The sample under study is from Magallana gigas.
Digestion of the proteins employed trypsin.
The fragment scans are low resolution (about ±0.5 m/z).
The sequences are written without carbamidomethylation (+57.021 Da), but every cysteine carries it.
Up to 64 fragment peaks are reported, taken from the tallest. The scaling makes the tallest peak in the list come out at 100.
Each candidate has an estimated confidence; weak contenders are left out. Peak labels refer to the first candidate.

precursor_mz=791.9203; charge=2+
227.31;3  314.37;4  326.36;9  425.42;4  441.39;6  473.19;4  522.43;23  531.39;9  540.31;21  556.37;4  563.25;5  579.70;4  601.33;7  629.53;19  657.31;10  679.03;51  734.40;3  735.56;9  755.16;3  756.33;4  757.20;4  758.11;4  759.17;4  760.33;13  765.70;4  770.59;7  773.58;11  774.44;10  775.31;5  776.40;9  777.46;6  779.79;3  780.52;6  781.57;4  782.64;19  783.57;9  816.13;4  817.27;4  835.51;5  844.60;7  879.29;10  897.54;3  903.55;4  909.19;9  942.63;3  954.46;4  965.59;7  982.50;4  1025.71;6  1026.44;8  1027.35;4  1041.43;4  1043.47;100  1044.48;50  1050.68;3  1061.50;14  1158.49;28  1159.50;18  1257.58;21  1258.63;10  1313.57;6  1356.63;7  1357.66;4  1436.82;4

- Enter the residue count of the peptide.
  Number of residues: 13.

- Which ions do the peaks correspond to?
  473.19 is y3; 601.33 is y4; 1043.47 is y8; 1158.49 is y9; 579.70 is y9(2+); 1257.58 is y10; 629.53 is y10(2+); 1356.63 is y11; 679.03 is y11(2+); 735.56 is y12(2+); 326.36 is b3; 425.42 is b4; 540.31 is b5; 982.50 is b9; 1436.82 is b12; 1026.44 is y8-NH3; 954.46 is a9; 522.43 is y8(2+) or b5-H2O; 1027.35 is y8-NH3 isotope; 1044.48 is y8 isotope; 1159.50 is y9 isotope; 1258.63 is y10 isotope; 1357.66 is y11 isotope

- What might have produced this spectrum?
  {"LLVVDPETDKYYK": "confident"}